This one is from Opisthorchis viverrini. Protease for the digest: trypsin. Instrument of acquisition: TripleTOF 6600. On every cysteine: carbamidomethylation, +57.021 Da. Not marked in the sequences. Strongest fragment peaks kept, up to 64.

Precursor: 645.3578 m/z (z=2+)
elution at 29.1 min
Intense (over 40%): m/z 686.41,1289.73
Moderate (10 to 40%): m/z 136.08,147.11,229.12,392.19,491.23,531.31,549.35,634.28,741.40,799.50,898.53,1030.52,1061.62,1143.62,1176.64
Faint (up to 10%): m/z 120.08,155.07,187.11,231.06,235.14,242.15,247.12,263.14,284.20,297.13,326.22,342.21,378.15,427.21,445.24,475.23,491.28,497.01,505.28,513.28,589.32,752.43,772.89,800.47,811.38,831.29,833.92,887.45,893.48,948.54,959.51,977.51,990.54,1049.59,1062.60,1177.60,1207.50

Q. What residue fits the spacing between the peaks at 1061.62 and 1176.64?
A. The observed gap, 115.02, agrees with the residue mass of aspartate (D), 115.03.

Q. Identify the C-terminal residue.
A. Lysine (K)

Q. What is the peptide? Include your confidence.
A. IDYVIHFAALK
Assignment confidence: highly likely, 90%
Lower-ranked matches: none

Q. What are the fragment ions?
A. precursor = 1289.73; y6 = 686.41; y9²⁺ = 531.31; y10 = 1176.64; y7 = 799.50; immonium Y = 136.08; y9 = 1061.62; b3 = 392.19; y5 = 549.35; b9 = 1030.52; b10 = 1143.62; b6 = 741.40; y1 = 147.11; b2 = 229.12; immonium F = 120.08; b8 = 959.51